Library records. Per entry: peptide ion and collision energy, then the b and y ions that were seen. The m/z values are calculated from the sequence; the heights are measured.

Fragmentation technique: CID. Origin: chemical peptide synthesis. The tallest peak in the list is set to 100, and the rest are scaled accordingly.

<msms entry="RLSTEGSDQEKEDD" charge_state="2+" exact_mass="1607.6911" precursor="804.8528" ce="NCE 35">
<masses>270.19 423.70 458.27 487.73 506.21 587.31 616.30 635.25 644.34 680.82 726.80 731.37 738.33 763.31 846.40 878.34 965.37 974.45 1022.39 1103.50 1231.59</masses>
<heights>2 1 4 2 12 17 4 5 5 51 2 8 100 9 52 2 1 23 8 40 11</heights>
<assignment>"b2" "b8^2" "b4" "b9^2" "y4" "b5" "b11^2" "y5" "b6" "b12^2" "y13^2" "b7" "b13^2" "y6" "b8" "y7" "y8" "b9" "y9" "b10" "b11"</assignment>
</msms>

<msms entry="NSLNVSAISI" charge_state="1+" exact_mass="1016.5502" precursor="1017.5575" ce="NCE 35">
<masses>429.21 490.29 528.28 589.36 615.31 686.35 703.40 799.43 816.48 886.46 903.51</masses>
<heights>2 1 9 2 3 19 3 100 2 47 1</heights>
<assignment>"b4" "y5" "b5" "y6" "b6" "b7" "y7" "b8" "y8" "b9" "y9"</assignment>
</msms>

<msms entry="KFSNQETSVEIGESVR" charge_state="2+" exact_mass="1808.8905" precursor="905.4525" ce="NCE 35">
<masses>274.19 276.17 361.22 363.20 461.72 477.25 488.26 490.26 511.25 547.28 603.30 605.30 632.31 660.37 724.35 725.35 734.35 768.86 789.41 818.40 835.39 841.41 888.48 922.43 975.51 1021.49 1076.56 1150.54 1205.60 1263.62 1320.64 1333.66 1447.70 1449.69 1534.73 1536.72 1635.79 1681.80</masses>
<heights>2 4 25 5 3 7 2 6 1 76 2 6 1 71 3 1 17 2 80 12 10 24 83 4 59 22 100 28 64 28 3 20 19 14 42 13 6 14</heights>
<assignment>"y2" "b2" "y3" "b3" "b8^2" "b4" "y9^2" "y4" "b9^2" "y5" "y11^2" "b5" "b11^2" "y6" "y13^2" "b13^2" "b6" "b14^2" "y7" "b15^2" "b7" "y15^2" "y8" "b8" "y9" "b9" "y10" "b10" "y11" "b11" "b12" "y12" "y13" "b13" "y14" "b14" "b15" "y15"</assignment>
</msms>

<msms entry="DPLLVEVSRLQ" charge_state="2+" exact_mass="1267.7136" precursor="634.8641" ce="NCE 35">
<masses>260.16 326.17 416.26 439.26 503.29 505.29 528.82 538.32 561.83 577.35 602.36 667.37 731.40 766.43 830.47 853.47 943.56 1009.57 1056.64 1122.65</masses>
<heights>35 28 54 49 47 17 3 50 11 3 29 24 72 38 87 43 17 100 1 83</heights>
<assignment>"y2" "b3" "y3" "b4" "y4" "b9^2" "y9^2" "b5" "b10^2" "y10^2" "y5" "b6" "y6" "b7" "y7" "b8" "y8" "b9" "y9" "b10"</assignment>
</msms>

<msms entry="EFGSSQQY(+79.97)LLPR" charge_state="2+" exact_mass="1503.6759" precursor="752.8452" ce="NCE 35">
<masses>272.17 277.12 334.14 385.26 435.22 498.34 499.25 508.20 542.76 586.28 614.79 636.26 688.32 741.37 764.32 869.43 997.49 1007.35 1084.52 1120.43 1171.55 1228.57 1233.52 1330.57 1375.64</masses>
<heights>100 2 3 61 4 28 13 5 11 13 41 6 17 35 3 22 4 5 31 15 4 7 44 2 2</heights>
<assignment>"y2" "b2" "b3" "y3" "y6^2" "y4" "y7^2" "b5" "y8^2" "y9^2" "y10^2" "b6" "y11^2" "y5" "b7" "y6" "y7" "b8" "y8" "b9" "y9" "y10" "b10" "b11" "y11"</assignment>
</msms>

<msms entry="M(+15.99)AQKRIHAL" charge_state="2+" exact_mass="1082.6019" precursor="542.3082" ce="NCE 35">
<masses>219.08 340.20 347.14 433.27 441.24 453.28 468.79 476.76 609.38 631.33 737.48 744.42 865.54 881.48 936.57</masses>
<heights>5 7 7 6 80 11 22 100 17 4 12 13 6 3 2</heights>
<assignment>"b2" "y3" "b3" "y7^2" "b7^2" "y4" "y8^2" "b8^2" "y5" "b5" "y6" "b6" "y7" "b7" "y8"</assignment>
</msms>

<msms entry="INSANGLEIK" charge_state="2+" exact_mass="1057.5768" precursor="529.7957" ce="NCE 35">
<masses>228.13 260.20 315.17 386.20 389.24 416.23 473.25 500.25 502.32 559.34 670.35 673.39 744.43 799.39 831.46 912.48 945.50</masses>
<heights>28 11 7 3 10 2 7 4 4 12 3 27 19 6 100 6 15</heights>
<assignment>"b2" "y2" "b3" "b4" "y3" "y8^2" "y9^2" "b5" "y4" "y5" "b7" "y6" "y7" "b8" "y8" "b9" "y9"</assignment>
</msms>

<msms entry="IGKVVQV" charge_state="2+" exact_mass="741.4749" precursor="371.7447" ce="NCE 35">
<masses>118.09 171.11 199.64 246.14 299.21 313.21 345.21 398.28 444.28 497.34 572.38 625.40 629.40</masses>
<heights>17 8 2 15 20 100 5 7 3 30 14 77 41</heights>
<assignment>"y1" "b2" "b4^2" "y2" "b3" "b6^2" "y3" "b4" "y4" "b5" "y5" "b6" "y6"</assignment>
</msms>

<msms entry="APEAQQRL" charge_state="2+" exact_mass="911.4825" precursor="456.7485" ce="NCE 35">
<masses>169.10 288.20 298.14 369.18 372.70 391.20 416.26 421.23 497.24 544.32 615.36 625.29 744.40 781.40</masses>
<heights>8 8 12 6 2 24 14 100 5 16 25 2 24 2</heights>
<assignment>"b2" "y2" "b3" "b4" "y6^2" "b7^2" "y3" "y7^2" "b5" "y4" "y5" "b6" "y6" "b7"</assignment>
</msms>

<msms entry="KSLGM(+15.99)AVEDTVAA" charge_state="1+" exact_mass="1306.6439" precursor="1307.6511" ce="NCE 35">
<masses>476.24 533.28 604.31 703.38 704.35 832.42 947.45 979.44 1048.50 1092.52 1147.57 1179.56 1218.60</masses>
<heights>1 2 3 10 2 14 44 2 16 2 100 4 70</heights>
<assignment>"y5" "b5" "b6" "b7" "y7" "b8" "b9" "y10" "b10" "y11" "b11" "y12" "b12"</assignment>
</msms>